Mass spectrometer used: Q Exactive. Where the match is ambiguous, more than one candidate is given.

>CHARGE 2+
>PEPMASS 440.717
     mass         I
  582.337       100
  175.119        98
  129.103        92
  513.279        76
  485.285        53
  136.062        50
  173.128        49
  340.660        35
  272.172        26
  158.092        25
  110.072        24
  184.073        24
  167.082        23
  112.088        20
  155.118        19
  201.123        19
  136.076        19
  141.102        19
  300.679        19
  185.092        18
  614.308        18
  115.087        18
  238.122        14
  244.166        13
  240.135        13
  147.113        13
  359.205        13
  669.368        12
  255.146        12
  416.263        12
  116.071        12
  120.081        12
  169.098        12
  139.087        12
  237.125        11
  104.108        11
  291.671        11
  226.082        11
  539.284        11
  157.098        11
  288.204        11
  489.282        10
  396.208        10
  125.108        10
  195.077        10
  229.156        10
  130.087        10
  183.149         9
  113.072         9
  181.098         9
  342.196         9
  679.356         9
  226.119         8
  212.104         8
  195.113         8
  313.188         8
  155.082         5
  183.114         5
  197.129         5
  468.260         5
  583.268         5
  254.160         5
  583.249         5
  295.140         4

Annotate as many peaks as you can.
582.337 (y5-H3PO4), 175.119 (y1), 485.285 (y4-H3PO4), 173.128 (a2), 340.660 (y5++), 158.092 (y1-NH3), 112.088 (imm R-NH3), 201.123 (b2), 416.263 (y3), 291.671 (y5-H3PO4++), 288.204 (y2), 183.114 (b2-H2O), 583.268 (y4)

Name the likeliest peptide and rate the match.
  TVPS(ph)QIR 0.99

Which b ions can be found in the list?
b2.

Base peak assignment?
At m/z 582.337 the ion is y5-H3PO4, which denotes the last 5 residues (PSQIR), charge 1+ after loss of phosphoric acid.

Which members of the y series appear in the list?
y1, y2, y3, y4 and y5.